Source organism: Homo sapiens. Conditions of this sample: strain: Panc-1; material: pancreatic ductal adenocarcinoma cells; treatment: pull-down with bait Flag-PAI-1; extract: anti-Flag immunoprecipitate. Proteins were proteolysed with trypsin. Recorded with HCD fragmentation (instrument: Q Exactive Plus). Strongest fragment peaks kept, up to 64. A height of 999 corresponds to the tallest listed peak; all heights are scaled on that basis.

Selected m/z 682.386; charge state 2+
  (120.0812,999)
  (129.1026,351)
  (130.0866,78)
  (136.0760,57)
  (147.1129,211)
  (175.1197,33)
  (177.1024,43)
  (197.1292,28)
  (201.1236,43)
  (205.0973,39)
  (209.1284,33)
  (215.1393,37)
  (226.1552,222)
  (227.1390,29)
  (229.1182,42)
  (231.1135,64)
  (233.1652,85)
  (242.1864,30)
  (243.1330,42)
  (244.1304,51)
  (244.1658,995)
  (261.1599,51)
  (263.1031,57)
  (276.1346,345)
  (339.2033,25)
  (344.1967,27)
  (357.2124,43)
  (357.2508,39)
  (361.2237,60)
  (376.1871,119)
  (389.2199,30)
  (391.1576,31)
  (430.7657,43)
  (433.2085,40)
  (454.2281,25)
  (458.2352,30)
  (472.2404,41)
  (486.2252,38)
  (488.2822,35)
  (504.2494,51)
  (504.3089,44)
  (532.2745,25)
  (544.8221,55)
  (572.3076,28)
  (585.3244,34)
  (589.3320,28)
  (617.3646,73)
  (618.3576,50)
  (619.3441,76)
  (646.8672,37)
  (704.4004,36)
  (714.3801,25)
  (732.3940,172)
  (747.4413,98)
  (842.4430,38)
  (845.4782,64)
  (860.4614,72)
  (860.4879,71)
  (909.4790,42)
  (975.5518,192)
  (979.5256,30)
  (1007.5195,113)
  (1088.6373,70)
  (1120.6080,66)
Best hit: AGFLDLKDFLPK - 99%
Calculated mass: 1362.7547 Da; Bond coverage: 11 of 11; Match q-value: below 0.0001
Peak labels: 120.0812 = imm(F), 244.1658 = y2, 129.1026 = y1-H2O, 276.1346 = b3, 226.1552 = y2-H2O, 147.1129 = y1, 975.5518 = y8, 376.1871 = internal-FLD, 1007.5195 = b9, 747.4413 = y6, 233.1652 = internal-FL-CO, 130.0866 = y1-NH3, 619.3441 = y5, 860.4614 = b8, 1088.6373 = y9, 1120.6080 = b10, 361.2237 = a4, 263.1031 = internal-DF, 544.8221 = y9^2+, 244.1304 = internal-KD, 504.2494 = b5, 261.1599 = internal-FL, 618.3576 = y10^2+, 201.1236 = internal-LD-CO, 430.7657 = y7^2+, 177.1024 = internal-GF-CO, 357.2124 = internal-DLK, 229.1182 = internal-LD, 472.2404 = internal-DLKD, 433.2085 = internal-GFLD, 205.0973 = internal-GF, 357.2508 = y3, 842.4430 = b8-H2O, 646.8672 = y11^2+, 488.2822 = y8^2+, 242.1864 = internal-LK, 389.2199 = b4, 979.5256 = a9, 227.1390 = y2-NH3